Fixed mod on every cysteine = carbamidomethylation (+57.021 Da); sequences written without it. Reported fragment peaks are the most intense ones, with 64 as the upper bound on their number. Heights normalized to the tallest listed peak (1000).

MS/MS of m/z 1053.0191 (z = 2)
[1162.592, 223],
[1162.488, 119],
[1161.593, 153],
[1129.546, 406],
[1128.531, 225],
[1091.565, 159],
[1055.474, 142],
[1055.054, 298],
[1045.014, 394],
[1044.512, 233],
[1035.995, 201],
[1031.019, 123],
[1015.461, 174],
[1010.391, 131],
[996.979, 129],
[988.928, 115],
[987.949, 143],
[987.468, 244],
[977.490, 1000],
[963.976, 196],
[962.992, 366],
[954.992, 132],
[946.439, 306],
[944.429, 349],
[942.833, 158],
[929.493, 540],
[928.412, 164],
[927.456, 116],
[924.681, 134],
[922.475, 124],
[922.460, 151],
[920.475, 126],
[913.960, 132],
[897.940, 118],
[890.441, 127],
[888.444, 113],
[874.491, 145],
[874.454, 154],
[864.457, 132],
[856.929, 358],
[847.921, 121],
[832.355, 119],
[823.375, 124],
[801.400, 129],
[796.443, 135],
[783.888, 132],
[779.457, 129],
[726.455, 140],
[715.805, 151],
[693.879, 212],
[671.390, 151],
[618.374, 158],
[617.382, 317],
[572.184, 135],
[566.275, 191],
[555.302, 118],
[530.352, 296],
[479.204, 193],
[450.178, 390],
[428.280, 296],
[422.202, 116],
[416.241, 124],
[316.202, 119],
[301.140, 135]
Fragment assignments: y6 = 617.382, y9 = 920.475, y10 = 977.490, y12 = 1161.593, y19++ = 929.493, b9 = 944.429, b10 = 1015.461, b11 = 1128.531, b20++ = 987.468, y20-H2O++ = 963.976, precursor-NH3++ = 1044.512, y6 13C = 618.374, precursor-NH3++ 13C = 1045.014
Likeliest peptide: CSMAGPNLIAIGSSESAQKAL
Chance of being right: 90%
PTMs: only the fixed ones
Elemental formula: C87H149N25O31S2
Explained intensity: 32%
Bond coverage: 7 of 20
Organism: Homo sapiens
Observed mass: 2104.024 Da
Order not fixed by the main ion series: C1-S2, M3-I9, S13-E15, S16-A20

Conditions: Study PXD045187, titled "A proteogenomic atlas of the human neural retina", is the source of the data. In terms of species, the sample is from Homo sapiens. Conditions of this sample: material: neural retina; clinical group: healthy (no visual impairment). The peptides come from proteins digested with chymotrypsin. MS instrument: timsTOF Pro 2.